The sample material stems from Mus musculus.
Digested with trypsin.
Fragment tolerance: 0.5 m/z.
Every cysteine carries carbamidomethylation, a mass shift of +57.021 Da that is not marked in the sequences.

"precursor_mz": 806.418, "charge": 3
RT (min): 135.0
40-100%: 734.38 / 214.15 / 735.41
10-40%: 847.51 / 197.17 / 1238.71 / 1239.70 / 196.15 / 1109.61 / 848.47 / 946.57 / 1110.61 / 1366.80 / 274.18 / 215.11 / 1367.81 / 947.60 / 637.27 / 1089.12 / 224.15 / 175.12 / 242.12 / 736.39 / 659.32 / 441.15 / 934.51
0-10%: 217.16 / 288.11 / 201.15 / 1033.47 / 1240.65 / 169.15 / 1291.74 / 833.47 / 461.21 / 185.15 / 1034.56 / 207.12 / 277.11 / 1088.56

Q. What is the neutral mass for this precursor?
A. Subtract 1.00728 from the m/z and multiply the result by 3: 2416.232 Da.

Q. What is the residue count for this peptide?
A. Residue count: 20.

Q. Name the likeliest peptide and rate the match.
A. QIFSAEFEVKEYVLPSFEVR - almost certain, 99%

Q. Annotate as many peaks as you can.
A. 175.12 is y1; 274.18 is y2; 637.27 is y5; 734.38 is y6; 847.51 is y7; 946.57 is y8; 1109.61 is y9; 1238.71 is y10; 1366.80 is y11; 1088.56 is y18 2+; 242.12 is b2; 224.15 is b2-H2O; 659.32 is b6-NH3; 1033.47 is b9-H2O; 833.47 is b14-H2O 2+; 214.15 is a2; 934.51 is b16 2+ or b8-H2O; 735.41 is y6 M+1; 848.47 is y7 M+1; 1239.70 is y10 M+1; 1367.81 is y11 M+1